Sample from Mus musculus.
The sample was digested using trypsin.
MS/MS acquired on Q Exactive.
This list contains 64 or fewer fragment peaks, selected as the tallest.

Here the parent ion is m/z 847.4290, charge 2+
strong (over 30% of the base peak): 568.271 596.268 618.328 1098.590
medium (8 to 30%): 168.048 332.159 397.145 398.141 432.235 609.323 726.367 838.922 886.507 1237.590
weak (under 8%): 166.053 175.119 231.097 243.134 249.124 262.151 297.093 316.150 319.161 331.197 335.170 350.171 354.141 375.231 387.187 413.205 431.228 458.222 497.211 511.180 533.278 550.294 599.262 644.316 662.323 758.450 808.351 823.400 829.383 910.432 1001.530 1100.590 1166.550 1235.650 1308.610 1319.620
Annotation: 1098.590 -> y10, 596.268 -> b5, 618.328 -> y11++, 568.271 -> a5, 726.367 -> y13++, 838.922 -> precursor-NH3++, 886.507 -> y8, 609.323 -> y11-H2O++, 1235.650 -> y11, 262.151 -> y2, 1001.530 -> y9, 175.119 -> y1, 243.134 -> b2, 354.141 -> int. SEH, 758.450 -> y7, 808.351 -> b7, 1319.620 -> b12, 375.231 -> y3
Match: LESEHPDQAQAILSR
Confidence: 0.99
Alternatives: n/a
Formula: C71H116N22O26
Calculated mass: 1692.8431 Da
Matched intensity: 62%
Backbone bonds with an ion: 9 of 14
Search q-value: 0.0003
Protein match: Spectrin beta chain, non-erythrocytic 1 (Sptbn1, Q62261)
Position in protein: 1022-1036
Species: Mus musculus
Residues the ladder does not order: L1-E2, S3-E4, A9-I12